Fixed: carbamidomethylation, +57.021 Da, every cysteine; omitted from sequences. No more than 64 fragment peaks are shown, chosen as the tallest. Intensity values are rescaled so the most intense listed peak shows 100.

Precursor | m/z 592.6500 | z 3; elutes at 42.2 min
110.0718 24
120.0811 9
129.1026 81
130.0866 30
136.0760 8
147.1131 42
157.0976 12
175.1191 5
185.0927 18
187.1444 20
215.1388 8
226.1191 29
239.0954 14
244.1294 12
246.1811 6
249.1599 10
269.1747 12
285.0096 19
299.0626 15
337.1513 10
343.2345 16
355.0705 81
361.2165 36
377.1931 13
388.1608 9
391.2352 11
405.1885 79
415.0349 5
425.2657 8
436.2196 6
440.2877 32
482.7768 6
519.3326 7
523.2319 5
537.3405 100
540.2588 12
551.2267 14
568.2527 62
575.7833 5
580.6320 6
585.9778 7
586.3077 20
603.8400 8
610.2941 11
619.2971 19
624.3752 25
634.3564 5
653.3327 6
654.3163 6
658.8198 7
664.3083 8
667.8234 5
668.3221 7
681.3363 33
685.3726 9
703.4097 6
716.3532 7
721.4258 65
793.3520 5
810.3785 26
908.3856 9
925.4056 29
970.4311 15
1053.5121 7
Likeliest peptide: [+42.0106]-LNHYLEDKPSPPPVK (prob. 0.99)
Modifications: acetylation on the N-terminus; Elemental formula: C82H126N20O24; Monoisotopic mass: 1774.9254 Da; Explained intensity: 42%; Bonds covered: 11 of 14; Order not fixed by the main ion series: L1-H3, L5-E6
Fragment assignments: 110.0718 imm. H; 129.1026 y1-H2O; 130.0866 y1-NH3; 136.0760 imm. Y; 147.1131 y1; 246.1811 y2; 269.1747 y5²⁺; 343.2345 y3; 361.2165 y7²⁺; 391.2352 PPPV internal; 425.2657 y8²⁺; 440.2877 y4; 482.7768 y9²⁺; 537.3405 y5; 603.8400 y11²⁺; 624.3752 y6; 685.3726 y12²⁺; 703.4097 y7-H2O; 721.4258 y7

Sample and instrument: The analysed material came from Homo sapiens. Proteolytic enzyme: trypsin. Method used for fragmentation: HCD.